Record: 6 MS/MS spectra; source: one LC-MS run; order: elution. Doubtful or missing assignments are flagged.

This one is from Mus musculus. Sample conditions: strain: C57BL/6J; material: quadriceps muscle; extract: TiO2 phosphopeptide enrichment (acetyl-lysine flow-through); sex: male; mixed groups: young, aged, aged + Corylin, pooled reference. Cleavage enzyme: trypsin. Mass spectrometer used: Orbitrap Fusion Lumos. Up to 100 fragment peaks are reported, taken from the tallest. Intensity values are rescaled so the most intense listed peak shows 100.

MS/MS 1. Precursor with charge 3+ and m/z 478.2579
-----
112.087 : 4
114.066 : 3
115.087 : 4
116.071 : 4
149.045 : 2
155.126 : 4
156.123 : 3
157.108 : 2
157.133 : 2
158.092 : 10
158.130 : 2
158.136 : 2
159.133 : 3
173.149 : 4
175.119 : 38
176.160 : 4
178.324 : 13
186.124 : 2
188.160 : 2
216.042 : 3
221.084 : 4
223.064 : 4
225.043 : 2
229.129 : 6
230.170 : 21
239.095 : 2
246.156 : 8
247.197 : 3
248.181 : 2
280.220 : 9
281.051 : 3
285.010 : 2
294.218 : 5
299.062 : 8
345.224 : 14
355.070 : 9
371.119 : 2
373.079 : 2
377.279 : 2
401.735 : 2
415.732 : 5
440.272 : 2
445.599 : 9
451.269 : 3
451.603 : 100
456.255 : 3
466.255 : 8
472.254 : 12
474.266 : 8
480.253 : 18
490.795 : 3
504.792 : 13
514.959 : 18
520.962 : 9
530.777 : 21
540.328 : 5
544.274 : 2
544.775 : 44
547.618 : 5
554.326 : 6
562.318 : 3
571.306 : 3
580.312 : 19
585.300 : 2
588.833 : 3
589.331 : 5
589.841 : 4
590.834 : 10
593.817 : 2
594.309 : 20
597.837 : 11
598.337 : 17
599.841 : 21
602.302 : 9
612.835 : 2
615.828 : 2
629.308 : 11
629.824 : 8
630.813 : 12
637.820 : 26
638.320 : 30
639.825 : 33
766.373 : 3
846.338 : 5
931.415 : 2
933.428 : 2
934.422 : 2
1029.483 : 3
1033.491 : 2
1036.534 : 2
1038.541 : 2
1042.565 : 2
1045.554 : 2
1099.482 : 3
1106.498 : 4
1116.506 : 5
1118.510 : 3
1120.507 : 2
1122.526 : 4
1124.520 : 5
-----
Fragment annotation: 175.12 -> y1; 246.16 -> y2; 345.22 -> y3; 474.27 -> y4; 846.34 -> y6; 294.22 -> b1++; 415.73 -> b2++; 480.25 -> b3++; 544.78 -> b4++; 594.31 -> b5++; 629.82 -> b6++; 157.11 -> y1-H2O; 158.09 -> y1-NH3; 229.13 -> y2-NH3; 456.26 -> y4-H2O; 585.30 -> y5-H2O; 445.60 -> precursor-H3PO4+++; 472.25 -> precursor-H2O+++; 112.09 -> imm(R-NH3); 216.04 -> imm(Y(ph)); 230.17 -> whole tag
Sequence: (+229.16)-K(+229.16)Y(+79.97)EEVAR (almost certain)
Error: -0.7 ppm | Cleavages seen: 6 of 6

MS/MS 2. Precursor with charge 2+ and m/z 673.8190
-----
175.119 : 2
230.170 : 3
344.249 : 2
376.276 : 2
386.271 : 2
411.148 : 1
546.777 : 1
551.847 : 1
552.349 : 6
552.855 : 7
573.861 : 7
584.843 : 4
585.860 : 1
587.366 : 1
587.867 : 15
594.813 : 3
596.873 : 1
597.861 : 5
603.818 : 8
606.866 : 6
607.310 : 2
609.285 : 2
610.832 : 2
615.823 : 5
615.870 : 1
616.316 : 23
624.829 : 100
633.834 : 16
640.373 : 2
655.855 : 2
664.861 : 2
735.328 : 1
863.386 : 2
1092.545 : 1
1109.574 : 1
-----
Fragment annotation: 175.12 -> y1; 411.15 -> y3; 609.29 -> y5; 386.27 -> b1; 735.33 -> y7-H3PO4; 863.39 -> y8-H3PO4; 640.37 -> b4-H3PO4; 624.83 -> precursor-H3PO4++; 230.17 -> whole tag
Sequence: (+229.16)-RQGS(+79.97)VVC(+45.99)SR (almost certain)
Error: +2.6 ppm | Cleavages seen: 4 of 8 | Taxon: Mus musculus

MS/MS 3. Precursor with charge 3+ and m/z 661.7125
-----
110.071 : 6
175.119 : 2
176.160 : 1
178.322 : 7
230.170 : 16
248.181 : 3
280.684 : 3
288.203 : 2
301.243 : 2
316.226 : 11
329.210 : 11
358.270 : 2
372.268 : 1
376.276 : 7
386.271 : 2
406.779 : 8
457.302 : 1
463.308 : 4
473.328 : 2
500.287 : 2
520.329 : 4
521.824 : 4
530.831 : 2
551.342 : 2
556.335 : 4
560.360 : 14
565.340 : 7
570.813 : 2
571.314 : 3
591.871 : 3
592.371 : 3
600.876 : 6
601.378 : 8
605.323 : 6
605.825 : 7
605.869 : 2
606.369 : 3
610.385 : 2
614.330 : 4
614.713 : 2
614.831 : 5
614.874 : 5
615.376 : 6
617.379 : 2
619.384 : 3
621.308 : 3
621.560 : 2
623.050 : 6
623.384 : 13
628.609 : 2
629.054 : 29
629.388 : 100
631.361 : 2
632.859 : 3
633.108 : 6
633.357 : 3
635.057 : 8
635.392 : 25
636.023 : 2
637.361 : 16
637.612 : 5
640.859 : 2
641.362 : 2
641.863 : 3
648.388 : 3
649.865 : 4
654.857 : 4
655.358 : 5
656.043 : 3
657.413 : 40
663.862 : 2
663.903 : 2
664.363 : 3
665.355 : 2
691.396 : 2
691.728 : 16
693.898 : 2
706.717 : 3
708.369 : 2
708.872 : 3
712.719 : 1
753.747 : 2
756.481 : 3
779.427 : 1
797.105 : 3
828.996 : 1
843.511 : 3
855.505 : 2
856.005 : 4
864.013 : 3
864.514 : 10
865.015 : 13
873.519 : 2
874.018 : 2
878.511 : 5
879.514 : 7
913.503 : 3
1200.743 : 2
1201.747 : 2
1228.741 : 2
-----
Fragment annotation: 376.28 -> y1; 463.31 -> y2; 560.36 -> y3; 280.68 -> y3++; 657.41 -> y4; 329.21 -> y4++; 756.48 -> y5; 843.51 -> y6; 386.27 -> b1; 372.27 -> b2++; 570.81 -> b5++; 614.33 -> b6++; 663.86 -> b7++; 406.78 -> b3-H3PO4++; 457.30 -> b4-H3PO4++; 521.82 -> b5-H3PO4++; 565.34 -> b6-H3PO4++; 605.32 -> b6-H2O++; 1228.74 -> b7-H3PO4; 614.87 -> b7-H3PO4++; 654.86 -> b7-H2O++; 629.05 -> precursor-H3PO4+++; 656.04 -> precursor-NH3+++; 230.17 -> whole tag; 571.31 -> b5++ iso1; 605.83 -> b6-H2O++ iso1; 614.83 -> b6++ iso1; 615.38 -> b7-H3PO4++ iso1; 655.36 -> b7-H2O++ iso1; 664.36 -> b7++ iso1
Sequence: (+229.16)-RK(+229.16)S(+79.97)TESVPPSK(+229.16) (highly likely)
Error: -0.7 ppm | Cleavages seen: 8 of 10 | Taxon: Mus musculus

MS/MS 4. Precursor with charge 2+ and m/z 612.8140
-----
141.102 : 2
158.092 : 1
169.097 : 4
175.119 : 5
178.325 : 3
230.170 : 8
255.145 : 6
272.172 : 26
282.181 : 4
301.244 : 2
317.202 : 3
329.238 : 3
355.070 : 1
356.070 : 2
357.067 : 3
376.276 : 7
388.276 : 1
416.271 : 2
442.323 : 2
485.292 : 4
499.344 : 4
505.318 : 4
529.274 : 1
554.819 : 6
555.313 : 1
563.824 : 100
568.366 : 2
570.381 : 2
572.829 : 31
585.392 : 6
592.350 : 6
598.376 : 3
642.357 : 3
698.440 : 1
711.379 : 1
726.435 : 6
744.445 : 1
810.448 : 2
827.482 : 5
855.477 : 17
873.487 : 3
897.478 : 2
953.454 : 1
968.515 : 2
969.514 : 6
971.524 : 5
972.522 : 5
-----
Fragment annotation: 175.12 -> y1; 272.17 -> y2; 529.27 -> y4; 642.36 -> y5; 317.20 -> b1; 416.27 -> b2; 953.45 -> b6; 158.09 -> y1-NH3; 255.15 -> y2-NH3; 711.38 -> y6-H3PO4; 810.45 -> y7-H3PO4; 485.29 -> b3-H3PO4; 598.38 -> b4-H3PO4; 726.44 -> b5-H3PO4; 855.48 -> b6-H3PO4; 388.28 -> a2; 563.82 -> precursor-H3PO4++; 230.17 -> whole tag
Sequence: (+229.16)-SVS(+79.97)LQEPR (almost certain)
Error: +1.7 ppm | Cleavages seen: 6 of 7 | Taxon: Mus musculus

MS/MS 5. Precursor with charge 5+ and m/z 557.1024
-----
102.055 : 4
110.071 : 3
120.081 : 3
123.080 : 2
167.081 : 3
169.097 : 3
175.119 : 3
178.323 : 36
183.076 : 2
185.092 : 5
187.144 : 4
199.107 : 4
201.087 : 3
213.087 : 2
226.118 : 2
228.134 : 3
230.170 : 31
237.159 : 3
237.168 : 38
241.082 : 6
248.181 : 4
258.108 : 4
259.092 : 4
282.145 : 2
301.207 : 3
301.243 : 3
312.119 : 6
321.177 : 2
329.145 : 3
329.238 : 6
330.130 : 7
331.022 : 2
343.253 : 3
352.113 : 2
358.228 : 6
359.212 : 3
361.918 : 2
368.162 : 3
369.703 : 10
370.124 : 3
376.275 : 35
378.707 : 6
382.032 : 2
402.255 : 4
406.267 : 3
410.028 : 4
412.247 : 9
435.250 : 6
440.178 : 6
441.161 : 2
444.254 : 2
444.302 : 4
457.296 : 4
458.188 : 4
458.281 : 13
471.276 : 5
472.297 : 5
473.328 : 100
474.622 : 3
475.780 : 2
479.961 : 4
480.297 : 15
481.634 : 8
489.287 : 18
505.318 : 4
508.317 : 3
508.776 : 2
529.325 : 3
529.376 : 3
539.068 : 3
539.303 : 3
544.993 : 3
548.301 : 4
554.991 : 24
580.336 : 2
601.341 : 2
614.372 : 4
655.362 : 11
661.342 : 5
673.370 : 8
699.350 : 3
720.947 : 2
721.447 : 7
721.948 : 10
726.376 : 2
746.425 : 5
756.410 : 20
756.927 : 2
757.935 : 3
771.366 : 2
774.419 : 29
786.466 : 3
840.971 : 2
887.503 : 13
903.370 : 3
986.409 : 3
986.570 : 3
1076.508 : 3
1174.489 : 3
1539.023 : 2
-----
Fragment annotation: 376.28 -> y1; 473.33 -> y2; 237.17 -> y2++; 301.21 -> b1; 402.26 -> b2; 489.29 -> b3; 673.37 -> b5; 774.42 -> b6; 887.50 -> b7; 986.57 -> b8; 471.28 -> b3-H2O; 655.36 -> b5-H2O; 756.41 -> b6-H2O; 746.43 -> a6; 167.08 -> internal SP-H2O; 169.10 -> internal PA; 185.09 -> internal SP; 329.15 -> internal GPSS; 230.17 -> whole tag
Sequence: (+229.16)-ATSPSTLVSTGPSSRS(+79.97)PATTLPK(+229.16) (about even); alternatively (+229.16)-ATSPSTLVSTGPSSRSPAT(+79.97)TLPK(+229.16) (less likely); alternatively (+229.16)-ATSPSTLVS(+79.97)TGPSSRSPATTLPK(+229.16) (less likely); alternatively (+229.16)-ATSPSTLVSTGPSS(+79.97)RSPATTLPK(+229.16) (less likely)
The site of the modification is ambiguous.

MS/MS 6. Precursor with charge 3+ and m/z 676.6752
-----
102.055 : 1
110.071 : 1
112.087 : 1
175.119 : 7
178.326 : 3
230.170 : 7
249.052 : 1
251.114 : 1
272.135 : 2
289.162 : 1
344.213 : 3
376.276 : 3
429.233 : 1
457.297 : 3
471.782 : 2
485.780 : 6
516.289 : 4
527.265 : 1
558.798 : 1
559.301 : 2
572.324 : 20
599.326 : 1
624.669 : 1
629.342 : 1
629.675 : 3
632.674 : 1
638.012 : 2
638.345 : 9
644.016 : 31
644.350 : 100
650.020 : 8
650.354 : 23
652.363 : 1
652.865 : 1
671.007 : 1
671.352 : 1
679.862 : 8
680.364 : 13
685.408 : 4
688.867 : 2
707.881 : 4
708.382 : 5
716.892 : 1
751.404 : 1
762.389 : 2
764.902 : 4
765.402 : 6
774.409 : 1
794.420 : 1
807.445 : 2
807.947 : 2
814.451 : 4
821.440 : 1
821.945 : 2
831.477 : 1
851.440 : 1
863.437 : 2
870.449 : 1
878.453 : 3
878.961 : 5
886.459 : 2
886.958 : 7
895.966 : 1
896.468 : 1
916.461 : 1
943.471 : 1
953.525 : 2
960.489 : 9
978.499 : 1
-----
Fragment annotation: 175.12 -> y1; 289.16 -> y2; 516.29 -> y4; 344.21 -> b1; 457.30 -> b2; 572.32 -> b3; 685.41 -> b4; 814.45 -> b5; 485.78 -> b6++; 272.14 -> y2-NH3; 599.33 -> y5-H3PO4; 762.39 -> y6-H3PO4; 863.44 -> y7-H3PO4; 960.49 -> y8-H3PO4; 558.80 -> y9-H3PO4++; 679.86 -> y11-H3PO4++; 953.53 -> b6-NH3; 707.88 -> b10-H3PO4++; 764.90 -> b11-H3PO4++; 821.44 -> b12-H3PO4++; 644.02 -> precursor-H3PO4+++; 671.01 -> precursor-NH3+++; 102.06 -> imm(E); 112.09 -> imm(R-NH3); 230.17 -> whole tag; 680.36 -> y11-H3PO4++ iso1; 708.38 -> b10-H3PO4++ iso1; 765.40 -> b11-H3PO4++ iso1
Sequence: (+229.16)-NLDIERPTYT(+79.97)NLNR (highly likely); alternatively (+229.16)-NLDIERPT(+79.97)YTNLNR (less likely)
The site of the modification is ambiguous.
Error: -0.1 ppm | Cleavages seen: 9 of 13